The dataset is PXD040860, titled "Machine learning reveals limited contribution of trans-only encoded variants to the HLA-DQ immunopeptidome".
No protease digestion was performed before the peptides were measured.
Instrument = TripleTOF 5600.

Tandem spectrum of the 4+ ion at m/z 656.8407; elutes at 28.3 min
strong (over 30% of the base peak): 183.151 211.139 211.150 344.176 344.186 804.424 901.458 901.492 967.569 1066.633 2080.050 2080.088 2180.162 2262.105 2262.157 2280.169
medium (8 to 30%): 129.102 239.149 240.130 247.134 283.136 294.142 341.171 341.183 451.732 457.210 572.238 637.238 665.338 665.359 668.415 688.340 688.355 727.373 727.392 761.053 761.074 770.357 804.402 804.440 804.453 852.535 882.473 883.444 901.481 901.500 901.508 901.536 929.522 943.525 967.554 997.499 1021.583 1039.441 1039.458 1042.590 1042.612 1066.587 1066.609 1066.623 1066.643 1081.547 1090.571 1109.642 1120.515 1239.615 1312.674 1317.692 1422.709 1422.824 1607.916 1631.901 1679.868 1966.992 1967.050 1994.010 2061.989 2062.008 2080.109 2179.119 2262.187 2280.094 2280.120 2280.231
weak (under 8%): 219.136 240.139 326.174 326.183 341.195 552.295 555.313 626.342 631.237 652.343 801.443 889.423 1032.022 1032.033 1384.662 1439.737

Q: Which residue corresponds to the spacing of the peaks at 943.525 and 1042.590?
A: Difference 99.065, in line with valine (V) (residue mass 99.068).

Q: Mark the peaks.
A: a2 (183.151), b2 (211.139), y2 (247.134), b3 (326.174), b6-NH3++ (326.183), internal PDK (341.183), y3 (344.186), internal PLMD (457.210), b5 (555.313), internal PLMDD (572.238), prec-H2O++++ (652.343), b17+++ (665.338), b6 (668.415), b19+++ (727.373), b20+++ (761.053), b15++ (882.473), b8 (943.525), b17++ (997.499), b18-H2O++ (1032.022), b9 (1042.590), b19-H2O++ (1081.547), b19++ (1090.571), prec++ (1312.674), b12 (1422.824), b17 (1994.010), b19 (2180.162)

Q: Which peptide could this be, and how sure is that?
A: LPDKTLQFVKDHPLMDDSVTPID
Match confidence: 99%